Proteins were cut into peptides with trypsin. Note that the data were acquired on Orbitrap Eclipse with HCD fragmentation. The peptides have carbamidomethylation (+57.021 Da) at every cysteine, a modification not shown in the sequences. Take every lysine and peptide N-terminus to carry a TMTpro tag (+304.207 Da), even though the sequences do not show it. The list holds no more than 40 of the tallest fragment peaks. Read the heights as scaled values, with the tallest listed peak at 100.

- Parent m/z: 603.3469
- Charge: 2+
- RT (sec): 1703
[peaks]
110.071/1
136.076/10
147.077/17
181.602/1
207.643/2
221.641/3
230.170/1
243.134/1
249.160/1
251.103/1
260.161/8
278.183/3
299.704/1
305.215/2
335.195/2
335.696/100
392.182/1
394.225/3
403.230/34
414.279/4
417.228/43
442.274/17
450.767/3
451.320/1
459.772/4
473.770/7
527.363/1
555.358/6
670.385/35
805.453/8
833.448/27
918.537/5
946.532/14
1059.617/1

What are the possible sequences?
HLDYLIQ
Posterior probability: 0.99

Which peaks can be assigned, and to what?
110.07 imm. H | 136.08 imm. Y | 147.08 y1 | 243.13 y2-17 | 260.16 y2 | 305.22 intact tag | 392.18 int. LDY | 414.28 a1 | 417.23 b4(2+) | 442.27 b1 | 473.77 b5(2+) | 527.36 a2 | 555.36 b2 | 670.39 b3 | 805.45 a4 | 833.45 b4 | 918.54 a5 | 946.53 b5 | 1059.62 b6